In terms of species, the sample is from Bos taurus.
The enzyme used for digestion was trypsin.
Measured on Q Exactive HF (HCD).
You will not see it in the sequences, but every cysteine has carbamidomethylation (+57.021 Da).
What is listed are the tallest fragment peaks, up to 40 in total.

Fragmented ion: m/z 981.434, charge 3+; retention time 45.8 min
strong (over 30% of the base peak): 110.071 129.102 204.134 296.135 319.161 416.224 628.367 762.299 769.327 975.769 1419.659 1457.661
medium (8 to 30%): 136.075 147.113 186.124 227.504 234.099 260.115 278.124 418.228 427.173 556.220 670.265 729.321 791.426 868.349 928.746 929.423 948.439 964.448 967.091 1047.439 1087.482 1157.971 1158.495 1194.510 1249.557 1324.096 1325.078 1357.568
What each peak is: 147.113 y1 +K, 204.134 y2 +G, 319.161 y3 +D, 418.228 y4 +V, 628.367 y6 +PL, 791.426 y7 +Y, 1457.661 y13, 729.321 y13++, 948.439 y16++ +FYK, 1087.482 y18++ +YD, 1324.096 y22++, 928.746 y23+++ +H, 296.135 b3 +GTH, 427.173 b4 +M, 556.220 b5 +E, 670.265 b6 +N, 769.327 b7 +V, 1047.439 b9 +YD, 1194.510 b10 +F, 1357.568 b11 +Y, 868.349 b14++ +KPD(ca), 1157.971 b19++, 129.102 y1-H2O, 186.124 y2-H2O, 1249.557 y21-H2O++, 278.124 b3-H2O, 975.769 precursor-NH3+++, 110.071 imm(H), 136.075 imm(Y)
Candidates, best first:
1. GTHMENVYDFYKPDVTSEYPLVDGK with a calcium ion in place of two protons (+37.947 Da); the site is not settled (90%)
Organism: Bos taurus